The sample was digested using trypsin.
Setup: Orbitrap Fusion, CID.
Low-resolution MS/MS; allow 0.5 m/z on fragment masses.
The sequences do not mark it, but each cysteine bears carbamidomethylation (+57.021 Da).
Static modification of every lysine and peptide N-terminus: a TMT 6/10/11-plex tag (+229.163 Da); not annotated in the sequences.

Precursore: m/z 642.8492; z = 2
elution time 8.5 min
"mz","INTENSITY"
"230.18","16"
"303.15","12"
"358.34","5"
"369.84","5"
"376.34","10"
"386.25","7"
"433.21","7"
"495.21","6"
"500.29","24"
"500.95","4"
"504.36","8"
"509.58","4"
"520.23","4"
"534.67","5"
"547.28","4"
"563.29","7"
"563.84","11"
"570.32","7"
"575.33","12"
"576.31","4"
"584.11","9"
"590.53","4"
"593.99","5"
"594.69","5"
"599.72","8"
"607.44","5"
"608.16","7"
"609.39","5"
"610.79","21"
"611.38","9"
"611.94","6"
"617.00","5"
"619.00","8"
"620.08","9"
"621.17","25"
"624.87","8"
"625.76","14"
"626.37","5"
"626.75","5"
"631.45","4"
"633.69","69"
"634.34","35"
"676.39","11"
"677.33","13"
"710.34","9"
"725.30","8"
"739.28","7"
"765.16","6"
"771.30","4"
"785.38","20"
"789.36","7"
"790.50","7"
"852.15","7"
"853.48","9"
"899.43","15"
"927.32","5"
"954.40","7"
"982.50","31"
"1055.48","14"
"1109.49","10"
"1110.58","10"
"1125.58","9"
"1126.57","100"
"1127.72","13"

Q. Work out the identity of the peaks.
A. 303.15 [y2 +QR], 785.38 [y6], 899.43 [y7 +N], 386.25 [b2 +GV], 500.29 [b3 +N], 725.30 [b5 +PQ], 853.48 [b6 +Q], 982.50 [b7 +E], 1110.58 [b8 +Q], 358.34 [a2], 633.69 [precursor-H2O++]

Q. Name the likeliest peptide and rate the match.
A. GVNPQQEQR
Confidence: 99%